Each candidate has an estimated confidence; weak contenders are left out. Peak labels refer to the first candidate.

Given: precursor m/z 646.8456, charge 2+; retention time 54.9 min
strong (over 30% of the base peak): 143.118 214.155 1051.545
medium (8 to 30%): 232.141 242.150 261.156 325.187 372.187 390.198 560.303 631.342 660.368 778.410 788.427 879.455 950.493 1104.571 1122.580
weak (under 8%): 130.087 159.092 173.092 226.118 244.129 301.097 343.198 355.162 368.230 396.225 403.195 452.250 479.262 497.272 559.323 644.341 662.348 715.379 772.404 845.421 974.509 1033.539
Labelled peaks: 143.118 a1 | 214.155 a2 | 1051.545 y10 | 242.150 b2 | 879.455 y8 | 631.342 y6 | 372.187 y3-H2O | 778.410 y7 | 560.303 y5 | 261.156 y2 | 950.493 y9 | 390.198 y3 | 1104.571 y11-H2O | 1122.580 y11 | 325.187 b3-H2O | 497.272 b5-H2O | 343.198 b3 | 173.092 internal-AT | 1033.539 y10-H2O | 396.225 b4-H2O | 244.129 y2-NH3 | 644.341 b6-H2O | 662.348 b6 | 772.404 b8-H2O | 715.379 b7-H2O | 130.087 y1-NH3
Candidate sequences:
1. [Carbamidomethyl]-LATATFAGIENK	likely
Neutral mass: 1291.677 Da

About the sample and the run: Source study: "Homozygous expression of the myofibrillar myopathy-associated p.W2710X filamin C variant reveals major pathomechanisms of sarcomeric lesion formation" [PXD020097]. Species: Mus musculus. Experimental condition: material: soleus muscle fiber sarcoplasm, laser-microdissected; extract: tryptic digest. The enzyme used for digestion was trypsin. Spectrometer: Q Exactive.